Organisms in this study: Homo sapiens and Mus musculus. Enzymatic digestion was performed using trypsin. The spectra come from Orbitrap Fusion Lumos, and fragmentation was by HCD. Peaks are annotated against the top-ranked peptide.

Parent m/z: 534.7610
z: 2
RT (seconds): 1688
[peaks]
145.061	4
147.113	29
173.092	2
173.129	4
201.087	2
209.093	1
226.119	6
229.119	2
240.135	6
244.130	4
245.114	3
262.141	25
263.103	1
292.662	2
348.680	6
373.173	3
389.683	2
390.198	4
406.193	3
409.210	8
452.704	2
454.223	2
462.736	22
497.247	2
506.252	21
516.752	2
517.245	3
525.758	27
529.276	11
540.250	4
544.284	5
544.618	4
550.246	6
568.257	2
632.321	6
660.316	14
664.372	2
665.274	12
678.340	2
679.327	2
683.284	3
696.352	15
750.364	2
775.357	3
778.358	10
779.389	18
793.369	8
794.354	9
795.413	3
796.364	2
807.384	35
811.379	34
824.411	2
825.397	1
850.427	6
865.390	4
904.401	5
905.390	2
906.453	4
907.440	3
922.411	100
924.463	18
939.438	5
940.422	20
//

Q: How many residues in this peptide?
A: Residue count: 9.

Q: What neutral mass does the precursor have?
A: Evaluating 2 × (m/z − 1.00728) gives 1067.507 Da.

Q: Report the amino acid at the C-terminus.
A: K (lysine).

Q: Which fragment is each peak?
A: 147.113: y1 +K, 262.141: y2 +D, 409.210: y3 +F, 540.250: y4 +M, 696.352: y5 +R, 348.680: y5^2, 811.379: y6 +D, 406.193: y6^2, 924.463: y7 +I, 462.736: y7^2, 506.252: y8^2 +S, 145.061: b2 +GS, 373.173: b4 +ID, 529.276: b5 +R, 660.316: b6 +M, 807.384: b7 +F, 922.411: b8 +D, 244.130: y2-18, 245.114: y2-17, 678.340: y5-18, 679.327: y5-17, 793.369: y6-18, 794.354: y6-17, 906.453: y7-18, 907.440: y7-17, 454.223: y7-17^2, 497.247: y8-18^2, 240.135: b3-18, 904.401: b8-18, 905.390: b8-17, 452.704: b8-18^2, 632.321: a6, 779.389: a7, 525.758: p-18^2, 229.119: internal ID, 263.103: internal FD, 550.246: internal DRMF

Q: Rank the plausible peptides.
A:
1. GSIDRMFDK 99%

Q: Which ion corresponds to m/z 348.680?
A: The m/z 348.680 peak is y5^2, meaning the last 5 residues (RMFDK), charge 2+.

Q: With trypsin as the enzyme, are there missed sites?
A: 1: after R5.

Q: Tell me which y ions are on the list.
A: y1, y2, y3, y4, y5, y6, y7 and y8.